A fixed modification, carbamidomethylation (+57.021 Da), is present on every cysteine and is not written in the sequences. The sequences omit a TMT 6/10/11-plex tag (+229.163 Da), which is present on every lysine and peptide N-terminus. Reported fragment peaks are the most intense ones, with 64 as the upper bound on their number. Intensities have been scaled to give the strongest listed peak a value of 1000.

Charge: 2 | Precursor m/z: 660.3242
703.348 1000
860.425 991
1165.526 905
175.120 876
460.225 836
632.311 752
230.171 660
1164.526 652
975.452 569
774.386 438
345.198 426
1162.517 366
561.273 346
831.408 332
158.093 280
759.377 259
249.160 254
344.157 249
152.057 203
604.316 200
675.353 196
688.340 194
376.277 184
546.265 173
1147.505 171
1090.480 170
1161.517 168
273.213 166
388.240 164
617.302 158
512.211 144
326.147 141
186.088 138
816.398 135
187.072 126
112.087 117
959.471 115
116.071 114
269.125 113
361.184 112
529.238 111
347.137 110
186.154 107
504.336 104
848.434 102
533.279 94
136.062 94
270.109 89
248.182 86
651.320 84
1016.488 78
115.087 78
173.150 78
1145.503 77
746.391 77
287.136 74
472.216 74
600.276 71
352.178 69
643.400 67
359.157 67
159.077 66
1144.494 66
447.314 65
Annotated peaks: 175.120: y(1) +R, 361.184: y(3) +GE, 546.265: y(5) +GQ, 617.302: y(6) +A, 688.340: y(7) +A, 759.377: y(8) +A, 860.425: y(9) +T, 975.452: y(10) +D, 345.198: b(1) +N[+0.9840], 460.225: b(2) +D, 561.273: b(3) +T, 632.311: b(4) +A, 703.348: b(5) +A, 774.386: b(6) +A, 831.408: b(7) +G, 959.471: b(8) +Q, 1016.488: b(9) +G, 158.093: y(1)-17, 287.136: y(2)-17, 344.157: y(3)-17, 472.216: y(4)-17, 529.238: y(5)-17, 600.276: y(6)-17, 533.279: a(3), 604.316: a(4), 675.353: a(5), 746.391: a(6), 651.320: prec-18^2+, 159.077: internal GE-28, 186.088: internal GQ, 187.072: internal GE, 359.157: internal DTAA, 112.087: R-17 immonium, 230.171: cleaved tag
Proposed sequence: N[+0.9840]DTAAAGQGER
Certainty: firm, 99%
Modifications: deamidation on N1; Formula: C49[13C]4H87N16[15N]O22; Calculated mass: 1318.6316 Da; Error: +1.7 ppm; Explained intensity: 66%; Source protein: Integrin alpha-V (Itgav, P43406); Residues: 869-879; Protein's organism: Mus musculus; Neutral mass: 1318.634 Da; Order taken from the database: none

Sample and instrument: Species sampled: Mus musculus. Recorded for this sample: strain: C57BL/6J; material: pancreatic islets.